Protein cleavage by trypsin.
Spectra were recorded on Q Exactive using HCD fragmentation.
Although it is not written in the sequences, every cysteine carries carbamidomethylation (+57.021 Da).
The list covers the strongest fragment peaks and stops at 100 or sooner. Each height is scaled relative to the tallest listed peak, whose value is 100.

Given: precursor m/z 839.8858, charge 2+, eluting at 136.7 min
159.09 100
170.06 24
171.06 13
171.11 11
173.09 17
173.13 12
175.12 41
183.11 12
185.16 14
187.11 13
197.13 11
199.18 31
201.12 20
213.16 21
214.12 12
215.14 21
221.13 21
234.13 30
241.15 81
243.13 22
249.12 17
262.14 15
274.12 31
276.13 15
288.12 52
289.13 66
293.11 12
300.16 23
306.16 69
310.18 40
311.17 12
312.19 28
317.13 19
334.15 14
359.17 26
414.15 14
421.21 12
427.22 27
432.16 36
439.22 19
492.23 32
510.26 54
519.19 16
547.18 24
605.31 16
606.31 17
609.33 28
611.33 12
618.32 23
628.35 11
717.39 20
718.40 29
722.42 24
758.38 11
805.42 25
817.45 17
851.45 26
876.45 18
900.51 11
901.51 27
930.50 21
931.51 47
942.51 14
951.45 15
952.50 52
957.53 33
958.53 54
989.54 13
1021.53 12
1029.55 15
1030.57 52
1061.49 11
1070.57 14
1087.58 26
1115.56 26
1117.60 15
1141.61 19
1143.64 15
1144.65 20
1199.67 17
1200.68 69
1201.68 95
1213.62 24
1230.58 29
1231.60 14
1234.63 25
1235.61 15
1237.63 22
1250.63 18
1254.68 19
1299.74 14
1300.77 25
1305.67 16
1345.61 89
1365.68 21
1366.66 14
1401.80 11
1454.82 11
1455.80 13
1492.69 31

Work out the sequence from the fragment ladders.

Precursor at m/z 839.8858 and 2+, hence neutral mass 1677.757 Da.

y ions: C-terminus first, starting mass water plus a proton (19.018):
y2 310.18: +291.16 = a gap that fits K + Y (order open)
y3 439.22: +129.04 = E
y4 510.26: +71.04 = A
y5 609.33: +99.07 = V
y7 851.45: +242.12 = a gap that fits E + L/I, or K + N, or N + Q (order open)
y8 952.50: +101.05 = T
y9 1115.56: +163.06 = Y
y10 1230.58: +115.02 = D
y11 1345.61: +115.03 = D
y12 1492.69: +147.08 = F
MH+ - last y ion: 186.07 = W

So far the sequence reads WFDDYT<gap 242.12>VAE<gap 291.16>, with masses in place of the unread parts.

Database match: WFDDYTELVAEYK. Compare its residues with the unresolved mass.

EL weighs 242.127, for the gap of 242.12.
YK weighs 291.158, for the gap of 291.16.
Calculated mass 1677.756 Da; observed 1677.757 Da.

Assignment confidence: very strong, 99%
Peak annotations: immonium W at 159.09; internal VAE at 300.16; a2 at 306.16; y2 at 310.18; b2 at 334.15; y3-H2O at 421.21; y3 at 439.22; y4 at 510.26; y5 at 609.33; y7 at 851.45; y8 at 952.50; y9 at 1115.56; y10 at 1230.58; y11 at 1345.61; y12 at 1492.69